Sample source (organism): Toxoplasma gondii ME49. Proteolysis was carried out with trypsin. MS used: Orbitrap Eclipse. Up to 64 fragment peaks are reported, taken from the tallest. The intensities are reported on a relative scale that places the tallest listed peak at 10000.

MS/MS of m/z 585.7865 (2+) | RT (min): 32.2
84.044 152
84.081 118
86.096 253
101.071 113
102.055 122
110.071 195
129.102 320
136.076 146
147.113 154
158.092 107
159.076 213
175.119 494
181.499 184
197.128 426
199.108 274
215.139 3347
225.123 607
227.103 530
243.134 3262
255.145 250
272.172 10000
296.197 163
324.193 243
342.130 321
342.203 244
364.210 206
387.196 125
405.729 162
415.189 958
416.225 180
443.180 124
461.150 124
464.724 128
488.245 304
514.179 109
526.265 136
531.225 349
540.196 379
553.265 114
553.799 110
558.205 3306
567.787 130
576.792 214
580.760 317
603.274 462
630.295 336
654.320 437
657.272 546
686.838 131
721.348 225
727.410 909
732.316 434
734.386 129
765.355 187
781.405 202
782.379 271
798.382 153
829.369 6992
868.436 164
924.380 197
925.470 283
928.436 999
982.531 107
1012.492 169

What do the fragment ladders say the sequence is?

The precursor has m/z 585.7865 and charge 2+, which gives a neutral mass of 1169.558 Da.

Start at 19.018 (water plus a proton) and follow the y series from the C-terminus:
y1 175.119: +156.101 = R
y2 272.172: +97.053 = P
y3 387.196: +115.024 = D
y4 488.245: +101.049 = T
y5 603.274: +115.029 = D
y6 732.316: +129.042 = E
y7 829.369: +97.053 = P
y8 928.436: +99.067 = V
Step from the last y ion to MH+: 242.13 = possibly E + L/I, or K + N (order not shown)

Reading the b ions from the N-terminus, with a proton (1.007) as the start:
b2 243.134: +242.127 = possibly E + L/I, or K + N (order not shown)
b3 342.203: +99.069 = V

From these steps alone: [242.127 Da]VPEDTDPR.

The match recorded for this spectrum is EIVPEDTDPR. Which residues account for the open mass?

Gap 242.127 -> EI (242.127)
The peptide's calculated mass is 1169.556 Da.

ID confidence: almost certain
Fragment ions: 272.172 [y2], 829.369 [y7], 215.139 [a2], 558.205 [internal PEDTD], 243.134 [b2], 928.436 [y8], 415.189 [y7++], 225.123 [b2-H2O], 227.103 [internal PE], 175.119 [y1], 603.274 [y5], 732.316 [y6], 197.128 [internal VP], 342.130 [internal PED], 488.245 [y4], 199.108 [internal PE-CO], 86.096 [imm. L/I], 255.145 [y2-NH3], 342.203 [b3], 324.193 [b3-H2O], 84.044 [imm. E-H2O], 464.724 [y8++], 387.196 [y3], 461.150 [internal EDTD], 443.180 [internal PEDT], 102.055 [a1], 158.092 [y1-NH3]